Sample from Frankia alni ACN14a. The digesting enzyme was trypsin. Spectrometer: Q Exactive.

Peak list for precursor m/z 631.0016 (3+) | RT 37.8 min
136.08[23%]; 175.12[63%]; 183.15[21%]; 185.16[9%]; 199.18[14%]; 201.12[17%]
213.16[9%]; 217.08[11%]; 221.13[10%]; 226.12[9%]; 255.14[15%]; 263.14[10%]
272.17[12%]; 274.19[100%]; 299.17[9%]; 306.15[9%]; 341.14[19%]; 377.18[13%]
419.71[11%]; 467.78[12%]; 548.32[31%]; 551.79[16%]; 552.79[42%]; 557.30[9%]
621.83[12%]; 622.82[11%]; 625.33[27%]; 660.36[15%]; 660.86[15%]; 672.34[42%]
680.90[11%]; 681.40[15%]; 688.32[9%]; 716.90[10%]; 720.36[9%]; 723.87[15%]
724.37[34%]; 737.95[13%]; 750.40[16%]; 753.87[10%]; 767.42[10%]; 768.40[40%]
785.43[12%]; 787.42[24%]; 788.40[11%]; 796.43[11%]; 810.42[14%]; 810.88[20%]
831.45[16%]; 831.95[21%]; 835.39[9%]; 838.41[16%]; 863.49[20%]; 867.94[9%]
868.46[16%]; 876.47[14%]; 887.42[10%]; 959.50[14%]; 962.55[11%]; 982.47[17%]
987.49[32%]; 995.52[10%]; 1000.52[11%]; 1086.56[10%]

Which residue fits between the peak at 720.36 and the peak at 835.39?
The step is 115.03; aspartate (D) has residue mass 115.03 and matches it.

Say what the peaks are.
175.12  y1 +R
272.17  y2 +P
548.32  y4 +YL
720.36  y6 +GD
835.39  y7 +D
552.79  y9^2 +LR
867.94  y15^2
201.12  b3^2 +RMI
787.42  b7
672.34  b12^2
753.87  b13^2 +Y
810.42  b14^2 +L
255.14  y2-NH3
1086.56  y9-H2O
625.33  parent-NH3^3
136.08  Imm-Y

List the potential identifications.
RMIVTGELRDGDYLPR (high)
Probable second peptide in the scan: GGAIVLTSSSAGLK [z=2] - b4 299.17, y8 750.40, y9 863.49, y10 962.55